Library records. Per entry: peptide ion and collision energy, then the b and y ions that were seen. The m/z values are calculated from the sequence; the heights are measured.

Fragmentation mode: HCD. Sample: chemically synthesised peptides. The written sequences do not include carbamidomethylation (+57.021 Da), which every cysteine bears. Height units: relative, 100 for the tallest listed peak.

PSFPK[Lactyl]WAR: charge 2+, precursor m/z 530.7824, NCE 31
175.119;43% y1
185.092;47% b2
246.156;13% y2
315.168;5% b5++
316.679;1% y4++
332.160;8% b3
365.206;42% y5++
432.235;8% y3
438.740;20% y6++
629.329;5% b5
632.351;10% y4
729.404;100% y5
815.409;1% b6
876.473;39% y6
886.446;5% b7
963.505;30% y7

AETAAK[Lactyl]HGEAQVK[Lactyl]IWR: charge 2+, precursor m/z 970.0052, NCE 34
175.119;19% y1
201.087;10% b2
302.135;15% b3
361.198;11% y2
373.172;11% b4
444.209;14% b5
474.282;11% y3
644.325;8% b6
648.346;26% y10++
674.398;12% y4
748.404;8% y11++
773.467;7% y5
781.384;12% b7
783.923;5% y12++
819.442;6% y13++
838.405;6% b8
869.965;5% y14++
901.525;10% y6
967.448;6% b9
972.562;26% y7
1038.485;5% b10
1101.605;14% y8
1158.627;100% y9
1166.544;3% b11
1265.612;4% b12
1295.686;80% y10
1465.728;5% b13
1495.802;18% y11
1566.839;11% y12
1578.812;2% b14

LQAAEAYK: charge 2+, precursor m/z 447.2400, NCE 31
147.113;30% y1
242.150;47% b2
291.150;4% y5++
310.176;26% y2
313.187;9% b3
326.669;2% y6++
381.213;26% y3
384.224;7% b4
510.256;10% y4
513.267;3% b5
581.293;23% y5
652.330;100% y6
780.389;27% y7

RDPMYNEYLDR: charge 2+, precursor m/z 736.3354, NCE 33
175.119;73% y1
272.135;91% b2
290.146;3% y2
332.150;1% b5++
389.171;1% b6++
403.230;3% y3
453.692;3% b7++
500.229;7% b4
566.293;18% y4
591.766;1% b9++
600.771;3% y9++
663.292;7% b5
695.336;4% y5
777.335;8% b6
809.379;7% y6
906.377;25% b7
972.442;11% y7
1069.441;12% b8
1103.483;4% y8
1182.525;9% b9
1200.535;100% y9
1297.552;38% b10
1315.562;14% y10

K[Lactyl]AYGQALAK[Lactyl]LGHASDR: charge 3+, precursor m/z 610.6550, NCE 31
175.119;55% y1
272.160;100% b2
290.146;3% y2
293.141;4% y5++
321.651;7% y6++
377.178;22% y3
435.224;32% b3
448.215;27% y4
478.251;6% y8++
492.245;5% b4
513.770;15% y9++
570.312;21% y10++
585.274;13% y5
605.831;30% y11++
620.304;13% b5
642.295;87% y6
669.860;4% y12++
691.341;6% b6
698.371;32% y13++
755.379;54% y7
770.910;1% b14++
779.902;70% y14++
804.425;7% b7
815.421;19% y15++
875.462;6% b8
955.496;26% y8
1026.533;67% y9
1139.617;23% y10
1210.654;22% y11
1395.734;1% y13

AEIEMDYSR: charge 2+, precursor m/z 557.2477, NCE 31
175.119;54% y1
201.087;85% b2
262.151;11% y2
314.171;16% b3
425.214;48% y3
443.214;8% b4
457.208;3% y7++
521.729;1% y8++
540.241;49% y4
574.254;1% b5
671.282;78% y5
689.281;1% b6
800.324;100% y6
852.344;1% b7
913.408;61% y7
1042.451;4% y8

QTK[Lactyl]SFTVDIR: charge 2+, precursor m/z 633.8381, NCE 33
175.119;66% y1
230.114;3% b2
288.203;100% y2
302.177;2% y5++
430.230;3% b3
502.298;6% y4
603.346;26% y5
750.414;29% y6
837.446;63% y7
1037.563;26% y8
1138.610;5% y9

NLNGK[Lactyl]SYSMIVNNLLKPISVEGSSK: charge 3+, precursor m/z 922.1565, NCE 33
147.113;10% y1
228.134;57% b2
234.145;5% y2
321.177;6% y3
342.177;35% b3
378.198;16% y4
399.199;9% b4
507.241;11% y5
599.315;4% b5
606.309;5% y6
693.341;19% y7
743.417;5% y14++
792.951;16% y15++
806.425;7% y8
849.493;10% y16++
903.478;100% y9
915.014;11% y17++
958.530;24% y18++
1031.573;34% y10
1040.061;19% y19++
1083.577;34% y20++
1144.657;24% y11
1183.635;6% y21++
1212.146;12% y22++
1222.646;9% b22++
1257.741;6% y12
1269.168;4% y23++
1371.784;8% y13
1485.827;19% y14
1584.896;13% y15
1697.980;5% y16

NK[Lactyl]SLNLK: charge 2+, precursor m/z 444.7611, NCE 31
147.113;28% y1
244.166;1% y4++
258.145;2% b4++
260.197;19% y2
287.682;1% y5++
315.166;65% b2
374.240;18% y3
387.740;14% y6++
402.198;4% b3
487.324;22% y4
515.282;4% b4
574.356;100% y5
629.325;3% b5
742.409;1% b6
774.472;15% y6

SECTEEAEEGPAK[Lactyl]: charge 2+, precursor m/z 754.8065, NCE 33
217.082;45% b2
219.134;40% y1
444.245;84% y4
573.288;100% y5

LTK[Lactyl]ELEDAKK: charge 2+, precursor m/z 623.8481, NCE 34
147.113;65% y1
215.139;27% b2
275.208;22% y2
346.245;32% y3
415.255;8% b3
461.272;32% y4
516.782;47% y8++
544.298;20% b4
567.306;54% y9++
590.314;34% y5
703.398;67% y6
832.441;100% y7
901.451;5% b7
1032.557;92% y8
1133.605;40% y9

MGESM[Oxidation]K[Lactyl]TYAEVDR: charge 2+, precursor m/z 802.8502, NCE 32
175.119;46% y1
189.069;27% b2
290.146;30% y2
318.112;17% b3
389.214;29% y3
405.144;9% b4
427.175;1% b7++
518.257;31% y4
527.264;1% y8++
552.179;3% b5
589.294;53% y5
600.782;7% y9++
644.298;7% y10++
737.330;1% y12++
752.295;4% b6
752.357;71% y6
853.343;3% b7
853.405;100% y7
1053.521;47% y8
1087.443;3% b9
1200.557;10% y9
1287.589;11% y10
1315.554;1% b11
1416.631;1% y11
1473.653;4% y12

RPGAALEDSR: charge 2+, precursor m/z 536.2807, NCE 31
175.119;28% y1
254.161;5% b2
262.151;100% y2
311.183;1% b3
377.178;5% y3
382.220;1% b4
449.225;1% b9++
453.257;1% b5
458.230;5% y9++
566.341;4% b6
619.305;1% y5
690.342;1% y6
695.383;6% b7
761.379;1% y7
810.410;56% b8
818.400;4% y8
915.453;10% y9

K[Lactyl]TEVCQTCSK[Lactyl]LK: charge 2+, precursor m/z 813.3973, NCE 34
147.113;36% y1
260.197;15% y2
302.171;100% b2
431.214;92% b3
460.313;25% y3
530.282;23% b4
547.345;34% y4